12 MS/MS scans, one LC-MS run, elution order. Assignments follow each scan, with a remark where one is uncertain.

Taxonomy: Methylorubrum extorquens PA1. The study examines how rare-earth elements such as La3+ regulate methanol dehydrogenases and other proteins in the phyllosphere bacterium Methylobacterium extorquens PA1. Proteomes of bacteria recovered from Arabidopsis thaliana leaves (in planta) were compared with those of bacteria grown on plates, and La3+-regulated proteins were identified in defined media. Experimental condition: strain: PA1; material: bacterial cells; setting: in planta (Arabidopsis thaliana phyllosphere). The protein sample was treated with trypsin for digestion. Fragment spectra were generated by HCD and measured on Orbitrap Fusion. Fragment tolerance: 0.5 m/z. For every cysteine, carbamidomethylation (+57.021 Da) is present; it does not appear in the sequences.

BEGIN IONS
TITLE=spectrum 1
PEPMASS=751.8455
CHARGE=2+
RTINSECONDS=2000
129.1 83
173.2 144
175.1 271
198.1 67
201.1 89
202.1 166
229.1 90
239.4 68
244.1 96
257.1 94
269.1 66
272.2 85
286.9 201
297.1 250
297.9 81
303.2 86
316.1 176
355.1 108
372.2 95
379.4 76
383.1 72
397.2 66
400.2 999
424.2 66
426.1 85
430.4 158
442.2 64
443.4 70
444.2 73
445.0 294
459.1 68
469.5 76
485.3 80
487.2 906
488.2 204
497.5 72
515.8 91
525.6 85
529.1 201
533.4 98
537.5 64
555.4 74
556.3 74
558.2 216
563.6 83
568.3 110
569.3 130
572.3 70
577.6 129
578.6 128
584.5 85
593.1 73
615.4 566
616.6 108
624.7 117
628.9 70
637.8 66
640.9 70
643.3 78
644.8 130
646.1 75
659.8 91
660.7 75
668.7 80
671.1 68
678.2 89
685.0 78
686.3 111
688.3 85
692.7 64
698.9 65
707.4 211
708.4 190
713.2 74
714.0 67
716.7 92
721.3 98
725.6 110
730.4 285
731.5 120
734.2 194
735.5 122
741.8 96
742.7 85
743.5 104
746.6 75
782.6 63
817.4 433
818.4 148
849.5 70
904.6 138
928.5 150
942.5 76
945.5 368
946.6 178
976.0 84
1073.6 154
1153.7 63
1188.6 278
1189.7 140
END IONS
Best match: (carb)-ASLDQQSDGASPQR 80%
Peak identities:
  175.1 y1
  202.1 b2
  297.1 b3-H2O
  303.2 y2
  400.2 y3
  430.4 b4
  487.2 y4
  488.2 y4+i
  537.5 y10²⁺
  558.2 b5 or y5
  615.4 y6
  616.6 y6+i
  686.3 b6
  730.4 y7
  731.5 y7+i
  817.4 y8
  818.4 y8+i
  928.5 y9-NH3 or b9-NH3
  945.5 y9
  946.6 y9+i
  1073.6 y10
  1188.6 y11
  1189.7 y11+i

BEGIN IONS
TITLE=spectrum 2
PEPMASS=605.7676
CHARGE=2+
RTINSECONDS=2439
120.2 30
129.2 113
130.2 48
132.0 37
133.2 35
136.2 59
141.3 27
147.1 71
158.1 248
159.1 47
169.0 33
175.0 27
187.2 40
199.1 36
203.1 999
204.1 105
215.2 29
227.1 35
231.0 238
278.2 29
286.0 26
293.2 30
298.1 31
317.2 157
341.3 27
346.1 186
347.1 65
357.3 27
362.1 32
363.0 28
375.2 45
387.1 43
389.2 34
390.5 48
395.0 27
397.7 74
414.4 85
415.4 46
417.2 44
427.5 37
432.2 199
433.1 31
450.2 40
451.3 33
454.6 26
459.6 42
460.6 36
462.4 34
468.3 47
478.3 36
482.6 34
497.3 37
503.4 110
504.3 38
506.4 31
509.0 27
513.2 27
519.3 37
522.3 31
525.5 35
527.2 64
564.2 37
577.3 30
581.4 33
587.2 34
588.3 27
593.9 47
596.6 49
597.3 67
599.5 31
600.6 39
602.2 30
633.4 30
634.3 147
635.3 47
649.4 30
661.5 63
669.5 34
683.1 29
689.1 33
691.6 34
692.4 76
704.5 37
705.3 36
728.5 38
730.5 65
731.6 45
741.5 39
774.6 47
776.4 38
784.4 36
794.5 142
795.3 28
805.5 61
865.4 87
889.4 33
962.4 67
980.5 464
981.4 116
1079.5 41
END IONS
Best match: MVDACMAN(deam)GIK 95%
Molecular formula: C48H83N13O17S3
Matched intensity: 49%
Peak identities:
  129.2 y1-H2O
  147.1 y1
  203.1 a2
  231.0 b2
  317.2 y3
  346.1 b3
  389.2 a4
  417.2 b4
  432.2 y4
  433.1 y4+i
  503.4 y5
  504.3 y5+i
  577.3 b5
  634.3 y6
  635.3 y6+i
  794.5 y7
  795.3 y7+i
  865.4 y8
  980.5 y9
  981.4 y9+i
  1079.5 y10

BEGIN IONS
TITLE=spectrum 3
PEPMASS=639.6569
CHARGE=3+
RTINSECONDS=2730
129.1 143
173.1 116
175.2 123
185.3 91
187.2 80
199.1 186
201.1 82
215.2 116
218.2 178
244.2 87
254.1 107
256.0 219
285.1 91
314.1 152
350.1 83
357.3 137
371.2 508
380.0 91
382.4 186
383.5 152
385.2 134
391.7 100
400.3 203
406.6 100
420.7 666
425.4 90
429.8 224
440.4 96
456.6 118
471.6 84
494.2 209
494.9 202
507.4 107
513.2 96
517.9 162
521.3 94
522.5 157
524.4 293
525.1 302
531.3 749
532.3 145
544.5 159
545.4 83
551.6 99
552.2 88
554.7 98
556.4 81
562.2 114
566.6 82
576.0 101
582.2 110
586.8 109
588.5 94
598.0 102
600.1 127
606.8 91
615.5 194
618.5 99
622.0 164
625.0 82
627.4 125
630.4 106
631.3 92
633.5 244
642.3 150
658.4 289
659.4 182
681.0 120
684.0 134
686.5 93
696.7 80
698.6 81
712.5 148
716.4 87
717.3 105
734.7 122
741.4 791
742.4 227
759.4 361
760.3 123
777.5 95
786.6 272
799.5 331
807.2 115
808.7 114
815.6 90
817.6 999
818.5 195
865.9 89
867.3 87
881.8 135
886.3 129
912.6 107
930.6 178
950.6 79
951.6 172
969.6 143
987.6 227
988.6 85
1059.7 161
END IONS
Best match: (carb)-GGKSDVATVELGTQPTDAK 85%
Molecular formula: C79H133N23O32
Matched intensity: 31%
Peak identities:
  129.1 y1-H2O
  187.2 b4²⁺
  218.2 y2
  420.7 b9-H2O²⁺
  429.8 b9²⁺
  531.3 y5
  532.3 y5+i
  658.4 b7
  741.4 b8-H2O
  759.4 b8
  817.6 y8
  818.5 y8+i
  987.6 b10
  988.6 b10+i

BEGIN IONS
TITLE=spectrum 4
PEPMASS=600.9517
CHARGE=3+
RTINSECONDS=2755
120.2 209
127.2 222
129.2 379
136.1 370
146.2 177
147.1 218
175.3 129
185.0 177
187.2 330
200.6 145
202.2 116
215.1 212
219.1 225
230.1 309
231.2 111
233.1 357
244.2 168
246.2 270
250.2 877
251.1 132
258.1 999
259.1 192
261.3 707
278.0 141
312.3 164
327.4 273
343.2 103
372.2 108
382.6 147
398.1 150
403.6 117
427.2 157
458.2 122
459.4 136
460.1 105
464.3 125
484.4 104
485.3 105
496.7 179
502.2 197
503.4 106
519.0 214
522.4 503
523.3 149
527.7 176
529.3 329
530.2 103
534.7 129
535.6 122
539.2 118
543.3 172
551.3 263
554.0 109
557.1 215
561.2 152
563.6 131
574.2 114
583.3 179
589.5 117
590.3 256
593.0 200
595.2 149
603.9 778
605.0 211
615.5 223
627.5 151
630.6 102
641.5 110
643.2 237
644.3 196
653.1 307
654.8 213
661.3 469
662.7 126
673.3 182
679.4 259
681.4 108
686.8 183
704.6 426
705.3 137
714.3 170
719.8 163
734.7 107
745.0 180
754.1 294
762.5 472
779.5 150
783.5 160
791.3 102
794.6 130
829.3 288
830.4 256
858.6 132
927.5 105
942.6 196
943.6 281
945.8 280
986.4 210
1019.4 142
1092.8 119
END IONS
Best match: NYDSN(deam)NFSDLKQINK 90%; alternatively NYDSNN(deam)FSDLKQINK 10%
The doubt is over which residue is modified.
Molecular formula: C77H117N21O29
Matched intensity: 25%
Peak identities under the best match:
  120.2 immonium F
  129.2 y1-H2O
  136.1 immonium Y
  147.1 y1
  250.2 a2
  261.3 y2
  603.9 y10²⁺
  630.6 y5
  661.3 y11²⁺
  762.5 y13²⁺
  858.6 y7
  943.6 b8
  945.8 y8
  1092.8 y9

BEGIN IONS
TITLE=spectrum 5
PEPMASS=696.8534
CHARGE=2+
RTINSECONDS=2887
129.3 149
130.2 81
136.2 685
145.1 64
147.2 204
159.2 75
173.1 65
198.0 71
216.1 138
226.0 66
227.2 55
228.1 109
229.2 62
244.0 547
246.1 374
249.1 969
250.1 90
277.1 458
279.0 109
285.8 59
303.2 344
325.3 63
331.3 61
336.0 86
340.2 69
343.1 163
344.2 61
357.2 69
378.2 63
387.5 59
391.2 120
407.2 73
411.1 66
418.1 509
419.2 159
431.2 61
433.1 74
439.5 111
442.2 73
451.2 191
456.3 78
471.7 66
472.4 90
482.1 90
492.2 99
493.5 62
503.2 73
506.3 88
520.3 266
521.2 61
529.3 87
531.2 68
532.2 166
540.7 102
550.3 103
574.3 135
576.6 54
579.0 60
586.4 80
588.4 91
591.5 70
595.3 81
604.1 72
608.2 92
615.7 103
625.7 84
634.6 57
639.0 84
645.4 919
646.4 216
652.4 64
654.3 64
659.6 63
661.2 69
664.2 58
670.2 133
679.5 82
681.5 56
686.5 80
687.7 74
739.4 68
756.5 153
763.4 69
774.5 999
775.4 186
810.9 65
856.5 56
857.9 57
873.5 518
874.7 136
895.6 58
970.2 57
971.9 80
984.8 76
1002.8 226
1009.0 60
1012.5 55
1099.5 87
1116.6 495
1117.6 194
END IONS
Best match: YLNEVEGGIN(deam)GVK 99%
Molecular formula: C61H97N15O22
Matched intensity: 54%
Peak identities:
  129.3 y1-H2O
  147.2 y1
  228.1 y2-H2O
  246.1 y2
  249.1 a2
  277.1 b2
  303.2 y3
  391.2 b3
  418.1 y4
  419.2 y4+i
  492.2 a4
  503.2 b4-NH3
  520.3 b4
  521.2 b4+i
  531.2 y5
  588.4 y6
  615.7 y12²⁺
  645.4 y7
  646.4 y7+i
  756.5 y8-H2O
  774.5 y8
  775.4 y8+i
  856.5 y9-NH3
  873.5 y9
  874.7 y9+i
  1099.5 y11-NH3
  1116.6 y11
  1117.6 y11+i

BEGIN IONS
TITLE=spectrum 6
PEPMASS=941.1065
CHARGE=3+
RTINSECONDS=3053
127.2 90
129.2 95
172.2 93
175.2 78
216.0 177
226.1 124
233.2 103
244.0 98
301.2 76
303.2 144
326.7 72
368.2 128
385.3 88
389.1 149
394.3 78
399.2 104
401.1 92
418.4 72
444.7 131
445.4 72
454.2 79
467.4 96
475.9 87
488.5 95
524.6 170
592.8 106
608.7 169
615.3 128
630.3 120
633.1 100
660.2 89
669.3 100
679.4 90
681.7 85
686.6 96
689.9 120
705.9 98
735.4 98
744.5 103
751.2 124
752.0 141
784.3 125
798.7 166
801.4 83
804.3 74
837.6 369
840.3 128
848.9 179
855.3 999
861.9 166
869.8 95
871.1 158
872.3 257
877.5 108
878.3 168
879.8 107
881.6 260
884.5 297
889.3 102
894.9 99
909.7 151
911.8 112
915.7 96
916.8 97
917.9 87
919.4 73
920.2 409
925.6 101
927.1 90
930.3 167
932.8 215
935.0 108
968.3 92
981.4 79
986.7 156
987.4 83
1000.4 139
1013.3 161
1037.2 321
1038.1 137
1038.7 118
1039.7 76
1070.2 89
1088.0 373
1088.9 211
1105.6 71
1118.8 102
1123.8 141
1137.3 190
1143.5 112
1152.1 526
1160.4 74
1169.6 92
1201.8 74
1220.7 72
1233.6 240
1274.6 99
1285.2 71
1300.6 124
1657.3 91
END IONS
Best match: GNSPYGATTIADGDGSRQ(deam)PSEVELDGAR 55%
Peak identities:
  172.2 b2
  175.2 y1
  303.2 y3
  418.4 y4
  488.5 y9²⁺
  630.3 b7-NH3
  660.2 y6
  679.4 y12²⁺
  751.2 y14²⁺
  837.6 y16²⁺
  855.3 y25³⁺
  894.9 y17²⁺
  987.4 y19²⁺
  1037.2 y20²⁺
  1088.0 y21²⁺
  1123.8 y22²⁺
  1152.1 y23²⁺
  1201.8 y11
  1233.6 y24²⁺

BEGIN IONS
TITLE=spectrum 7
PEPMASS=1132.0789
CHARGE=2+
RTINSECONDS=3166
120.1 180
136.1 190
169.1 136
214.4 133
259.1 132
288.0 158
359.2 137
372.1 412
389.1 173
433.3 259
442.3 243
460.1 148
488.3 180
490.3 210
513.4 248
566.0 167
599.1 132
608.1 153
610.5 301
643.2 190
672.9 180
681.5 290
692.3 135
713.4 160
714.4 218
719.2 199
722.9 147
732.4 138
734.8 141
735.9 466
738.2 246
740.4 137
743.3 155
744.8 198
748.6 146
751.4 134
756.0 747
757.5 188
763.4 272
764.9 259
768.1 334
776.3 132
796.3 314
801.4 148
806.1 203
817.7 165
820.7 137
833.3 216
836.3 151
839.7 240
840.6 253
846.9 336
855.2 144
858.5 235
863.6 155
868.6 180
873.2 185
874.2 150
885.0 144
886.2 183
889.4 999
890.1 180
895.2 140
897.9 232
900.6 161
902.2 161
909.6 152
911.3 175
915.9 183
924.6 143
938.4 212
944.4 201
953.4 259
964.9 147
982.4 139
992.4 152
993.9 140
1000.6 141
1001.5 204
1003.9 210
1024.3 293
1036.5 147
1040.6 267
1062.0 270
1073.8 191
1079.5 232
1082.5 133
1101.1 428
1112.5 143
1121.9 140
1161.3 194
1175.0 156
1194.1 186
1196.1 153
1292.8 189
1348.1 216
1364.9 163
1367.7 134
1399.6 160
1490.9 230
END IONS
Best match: WSDVPAEN(deam)GNAQALKAPAPAVR 20%; alternatively WSDVPAENGN(deam)AQALKAPAPAVR 10%; alternatively WSDVPAENGNAQ(deam)ALKAPAPAVR 5%
The doubt is over which residue is modified.
Peak identities under the best match:
  389.1 b3
  442.3 y4
  488.3 b4
  513.4 y5
  610.5 y6
  681.5 y7
  757.5 a7
  900.6 b8
  1121.9 y11

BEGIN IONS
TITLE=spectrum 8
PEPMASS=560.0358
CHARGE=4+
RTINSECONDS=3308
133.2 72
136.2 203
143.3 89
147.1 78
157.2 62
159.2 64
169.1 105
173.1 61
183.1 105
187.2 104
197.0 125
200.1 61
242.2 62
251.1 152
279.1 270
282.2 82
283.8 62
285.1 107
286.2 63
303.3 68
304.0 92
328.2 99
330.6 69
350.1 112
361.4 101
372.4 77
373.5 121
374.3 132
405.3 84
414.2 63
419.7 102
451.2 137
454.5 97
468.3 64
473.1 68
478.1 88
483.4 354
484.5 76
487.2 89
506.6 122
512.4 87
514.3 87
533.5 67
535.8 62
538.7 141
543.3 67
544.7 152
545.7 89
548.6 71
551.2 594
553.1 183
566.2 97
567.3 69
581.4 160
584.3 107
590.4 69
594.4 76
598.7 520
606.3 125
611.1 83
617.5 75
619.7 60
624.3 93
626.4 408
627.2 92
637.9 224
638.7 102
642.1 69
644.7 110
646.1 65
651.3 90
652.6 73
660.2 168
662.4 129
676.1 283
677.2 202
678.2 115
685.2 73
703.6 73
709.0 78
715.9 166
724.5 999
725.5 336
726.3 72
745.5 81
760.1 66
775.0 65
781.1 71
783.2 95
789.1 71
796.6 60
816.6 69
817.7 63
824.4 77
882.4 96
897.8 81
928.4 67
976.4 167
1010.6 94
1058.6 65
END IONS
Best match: N(deam)YAQQALPVLQQHYAHAQR 98%
Molecular formula: C99H149N31O29
Matched intensity: 32%
Taxon: Methylorubrum extorquens
Peak identities:
  136.2 immonium Y
  157.2 y1-H2O
  251.1 a2
  279.1 b2
  303.3 y2
  350.1 b3
  374.3 y3
  451.2 y11³⁺
  478.1 b4
  483.4 y12³⁺
  606.3 b5
  626.4 y10²⁺
  660.2 b6-NH3
  676.1 y11²⁺
  724.5 y12²⁺
  745.5 y6
  781.1 y13²⁺
  816.6 y14²⁺
  882.4 y7
  1010.6 y8

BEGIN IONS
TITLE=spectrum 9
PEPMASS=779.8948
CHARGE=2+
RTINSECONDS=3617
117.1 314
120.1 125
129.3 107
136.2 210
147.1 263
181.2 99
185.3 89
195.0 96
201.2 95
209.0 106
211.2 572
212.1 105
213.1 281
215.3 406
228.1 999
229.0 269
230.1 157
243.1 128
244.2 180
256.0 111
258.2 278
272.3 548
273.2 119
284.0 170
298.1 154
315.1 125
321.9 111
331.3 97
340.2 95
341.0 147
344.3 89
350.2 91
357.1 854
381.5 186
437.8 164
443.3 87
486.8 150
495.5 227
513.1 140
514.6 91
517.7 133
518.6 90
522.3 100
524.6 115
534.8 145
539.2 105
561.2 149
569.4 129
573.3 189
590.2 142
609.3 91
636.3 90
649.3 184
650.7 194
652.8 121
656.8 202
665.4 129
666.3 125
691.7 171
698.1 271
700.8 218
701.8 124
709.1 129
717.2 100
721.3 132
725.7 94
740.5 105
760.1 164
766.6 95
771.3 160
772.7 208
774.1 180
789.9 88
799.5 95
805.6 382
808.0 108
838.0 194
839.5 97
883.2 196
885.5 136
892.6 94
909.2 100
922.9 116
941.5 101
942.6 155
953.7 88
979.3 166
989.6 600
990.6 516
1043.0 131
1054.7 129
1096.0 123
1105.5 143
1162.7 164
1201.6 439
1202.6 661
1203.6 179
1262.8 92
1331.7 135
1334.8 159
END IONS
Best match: VQEPDPSPFTLAEK at M+1 99%
Molecular formula: C70H108N16O24
Matched intensity: 29%
Peak identities:
  120.1 immonium F
  147.1 y1
  211.2 b2-NH3
  228.1 b2
  258.2 y2-H2O
  340.2 b3-NH3
  357.1 b3
  495.5 y9²⁺
  561.2 y5
  649.3 b6-NH3
  666.3 b6
  805.6 y7
  892.6 y8
  989.6 y9
  1201.6 y11

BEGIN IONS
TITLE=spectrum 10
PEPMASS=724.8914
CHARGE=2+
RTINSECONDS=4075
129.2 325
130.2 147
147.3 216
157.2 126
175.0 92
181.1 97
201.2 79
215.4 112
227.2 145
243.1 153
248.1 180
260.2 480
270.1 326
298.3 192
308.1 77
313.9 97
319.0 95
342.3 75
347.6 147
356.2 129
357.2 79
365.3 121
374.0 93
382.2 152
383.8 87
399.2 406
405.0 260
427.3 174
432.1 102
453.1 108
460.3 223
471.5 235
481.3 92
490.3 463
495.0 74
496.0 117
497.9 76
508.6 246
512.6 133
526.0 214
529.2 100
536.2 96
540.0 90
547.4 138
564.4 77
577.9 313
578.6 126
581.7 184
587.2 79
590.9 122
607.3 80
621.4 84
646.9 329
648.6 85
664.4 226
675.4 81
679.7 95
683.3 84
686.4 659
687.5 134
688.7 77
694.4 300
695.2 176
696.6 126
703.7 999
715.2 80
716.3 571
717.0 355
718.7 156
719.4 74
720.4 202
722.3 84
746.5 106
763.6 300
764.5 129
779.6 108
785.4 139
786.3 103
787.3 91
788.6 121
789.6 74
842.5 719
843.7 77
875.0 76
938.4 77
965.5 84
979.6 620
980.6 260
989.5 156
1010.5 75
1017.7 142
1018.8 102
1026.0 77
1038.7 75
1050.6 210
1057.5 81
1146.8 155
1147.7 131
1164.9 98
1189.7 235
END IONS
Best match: (carb)-LLEAHGVPEAELK 85%
Molecular formula: C64H105N17O21
Matched intensity: 43%
Taxon: Methylorubrum extorquens
Peak identities:
  129.2 a1
  147.3 y1
  157.2 b1
  260.2 y2
  270.1 b2
  399.2 b3
  460.3 y4
  490.3 y9²⁺
  526.0 y10²⁺
  607.3 b5
  646.9 y12²⁺
  664.4 b6
  686.4 y6
  687.5 y6+i
  716.3 p-H2O²⁺
  763.6 b7
  764.5 b7+i
  785.4 y7
  842.5 y8
  979.6 y9
  980.6 y9+i
  989.5 b9
  1050.6 y10
  1189.7 b11

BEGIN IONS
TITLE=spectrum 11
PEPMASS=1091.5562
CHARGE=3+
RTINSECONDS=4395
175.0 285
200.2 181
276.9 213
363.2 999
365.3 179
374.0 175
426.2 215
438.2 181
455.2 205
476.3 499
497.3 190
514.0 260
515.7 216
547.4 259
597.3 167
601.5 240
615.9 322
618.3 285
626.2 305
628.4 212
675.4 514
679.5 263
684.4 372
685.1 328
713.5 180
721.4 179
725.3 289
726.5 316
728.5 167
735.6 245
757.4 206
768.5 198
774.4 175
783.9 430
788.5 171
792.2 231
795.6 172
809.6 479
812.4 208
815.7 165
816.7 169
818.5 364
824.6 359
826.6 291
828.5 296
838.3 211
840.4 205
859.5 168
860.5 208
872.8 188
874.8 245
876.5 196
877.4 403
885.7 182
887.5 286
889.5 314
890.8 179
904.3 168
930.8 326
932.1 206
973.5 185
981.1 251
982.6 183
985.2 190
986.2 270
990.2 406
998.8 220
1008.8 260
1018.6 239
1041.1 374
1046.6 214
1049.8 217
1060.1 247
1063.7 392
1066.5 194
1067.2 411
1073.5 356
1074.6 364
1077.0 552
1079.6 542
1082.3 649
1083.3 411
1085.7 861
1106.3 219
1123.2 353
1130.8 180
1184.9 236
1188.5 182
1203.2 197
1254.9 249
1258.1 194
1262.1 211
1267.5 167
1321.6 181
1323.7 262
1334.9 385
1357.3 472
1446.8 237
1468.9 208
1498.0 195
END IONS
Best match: RLVNILDTGASNLTNADLNEEAANSQALSTR at M+1 85%
Molecular formula: C134H227N43O52
Matched intensity: 20%
Peak identities:
  175.0 y1
  363.2 y3
  476.3 y4
  547.4 y5
  675.4 y6
  684.4 b13²⁺
  792.2 b15²⁺
  818.5 b16-H2O²⁺
  824.6 b7
  859.5 y8-NH3
  876.5 y8
  982.6 b9
  998.8 b19²⁺
  1018.6 y10
  1066.5 y20²⁺
  1254.9 b12
  1468.9 b14

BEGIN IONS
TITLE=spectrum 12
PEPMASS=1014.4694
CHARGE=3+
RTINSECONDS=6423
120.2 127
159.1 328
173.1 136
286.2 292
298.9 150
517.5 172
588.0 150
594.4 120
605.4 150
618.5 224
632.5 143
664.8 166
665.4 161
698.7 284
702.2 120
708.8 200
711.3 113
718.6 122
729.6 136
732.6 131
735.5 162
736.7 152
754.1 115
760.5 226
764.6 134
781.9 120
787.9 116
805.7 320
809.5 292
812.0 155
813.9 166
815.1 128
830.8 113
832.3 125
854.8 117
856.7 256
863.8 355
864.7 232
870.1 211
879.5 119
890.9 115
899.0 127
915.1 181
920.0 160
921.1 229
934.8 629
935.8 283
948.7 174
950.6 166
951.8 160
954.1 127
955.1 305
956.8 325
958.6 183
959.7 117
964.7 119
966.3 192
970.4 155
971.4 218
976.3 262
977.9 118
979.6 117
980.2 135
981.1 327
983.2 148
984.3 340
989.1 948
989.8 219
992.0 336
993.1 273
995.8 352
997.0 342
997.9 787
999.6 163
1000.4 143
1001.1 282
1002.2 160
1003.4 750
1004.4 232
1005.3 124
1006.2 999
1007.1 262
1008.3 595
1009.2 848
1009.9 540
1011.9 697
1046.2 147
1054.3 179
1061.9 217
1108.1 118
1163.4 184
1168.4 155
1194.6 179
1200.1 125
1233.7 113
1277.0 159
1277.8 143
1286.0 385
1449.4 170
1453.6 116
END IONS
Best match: DGLWDAFNGYHMGQTAEN(deam)VAQAFQLTR 55%; alternatively DGLWDAFNGYHMGQ(deam)TAENVAQAFQLTR 10%; alternatively DGLWDAFN(deam)GYHMGQTAENVAQAFQLTR 10%; alternatively DGLWDAFNGYHMGQTAENVAQ(deam)AFQLTR 5%
The doubt is over which residue is modified.
Peak identities under the best match:
  120.2 immonium F
  159.1 immonium W
  286.2 b3
  517.5 y4
  664.8 y5
  718.6 y6-NH3
  735.5 y6
  805.7 b7
  863.8 y7
  864.7 y7+i
  934.8 y8
  935.8 y8+i
  958.6 b9-H2O
  959.7 b9-H2O+i
  1286.0 y23²⁺